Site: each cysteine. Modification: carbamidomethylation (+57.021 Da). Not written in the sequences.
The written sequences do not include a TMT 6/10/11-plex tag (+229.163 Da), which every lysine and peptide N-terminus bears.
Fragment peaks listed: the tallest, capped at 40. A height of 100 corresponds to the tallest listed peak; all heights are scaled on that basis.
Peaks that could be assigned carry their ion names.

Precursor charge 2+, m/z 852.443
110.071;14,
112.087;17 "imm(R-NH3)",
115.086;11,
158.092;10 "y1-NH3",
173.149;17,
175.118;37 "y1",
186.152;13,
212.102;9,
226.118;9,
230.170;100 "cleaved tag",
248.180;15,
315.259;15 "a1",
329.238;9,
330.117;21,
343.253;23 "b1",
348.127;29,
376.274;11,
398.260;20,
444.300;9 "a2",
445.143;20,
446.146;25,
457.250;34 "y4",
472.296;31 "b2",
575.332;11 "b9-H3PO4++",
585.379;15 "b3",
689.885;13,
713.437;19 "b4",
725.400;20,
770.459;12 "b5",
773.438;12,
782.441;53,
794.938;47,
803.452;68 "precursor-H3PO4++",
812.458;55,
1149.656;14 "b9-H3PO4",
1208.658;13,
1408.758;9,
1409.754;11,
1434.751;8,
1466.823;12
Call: LELQGPRGS[Phospho]PNAR, confident
Formula: C66[13C]4H120N22[15N]O24P; Calculated monoisotopic mass: 1702.8719 Da; Explained intensity: 47%; Backbone bonds with an ion: 7 of 12; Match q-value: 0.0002; Protein: Nucleolin (NCL, P19338); Location: 555-567; Precursor neutral mass: 1702.871 Da; Order taken from the database: P6-S9, P10-A12

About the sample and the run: Organism: Homo sapiens. Cell lysates digested, labelled with tandem mass tags, phosphopeptides enriched by immobilized metal affinity chromatography (stepwise elution fractions); LC-MS/MS on a Q Exactive with MS2-based TMT quantitation. Proteins were digested with trypsin. The mass spectrometer used for acquisition was Q Exactive.